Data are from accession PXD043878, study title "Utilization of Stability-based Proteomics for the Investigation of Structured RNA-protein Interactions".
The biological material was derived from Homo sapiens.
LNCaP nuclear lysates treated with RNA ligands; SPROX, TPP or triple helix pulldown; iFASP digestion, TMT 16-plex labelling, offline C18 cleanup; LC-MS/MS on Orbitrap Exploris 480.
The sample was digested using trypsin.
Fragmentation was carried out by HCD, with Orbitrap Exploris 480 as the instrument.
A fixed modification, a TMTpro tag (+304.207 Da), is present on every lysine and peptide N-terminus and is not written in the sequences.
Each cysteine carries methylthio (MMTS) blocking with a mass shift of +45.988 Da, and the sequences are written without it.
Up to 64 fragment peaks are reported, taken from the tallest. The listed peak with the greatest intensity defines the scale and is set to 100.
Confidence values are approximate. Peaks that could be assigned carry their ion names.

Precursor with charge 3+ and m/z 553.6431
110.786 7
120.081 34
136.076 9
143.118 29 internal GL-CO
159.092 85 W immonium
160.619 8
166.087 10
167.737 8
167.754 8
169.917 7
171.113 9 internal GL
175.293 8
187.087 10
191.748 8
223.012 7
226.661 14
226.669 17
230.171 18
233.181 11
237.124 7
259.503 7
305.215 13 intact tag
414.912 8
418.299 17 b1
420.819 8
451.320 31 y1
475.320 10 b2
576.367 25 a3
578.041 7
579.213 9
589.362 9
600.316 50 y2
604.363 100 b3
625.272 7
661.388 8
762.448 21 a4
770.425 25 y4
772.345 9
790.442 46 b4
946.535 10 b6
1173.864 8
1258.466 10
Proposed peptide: LGEWVGLCK (very high, 99%)
PTMs: only the fixed ones
Precursor error: -6.4 ppm
Matched intensity: 63%
Bond coverage: 8 of 8
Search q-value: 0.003
Protein match: Small ribosomal subunit protein eS12 (RPS12, P25398)
Neutral mass: 1657.907 Da
Residues whose order the peaks leave open: none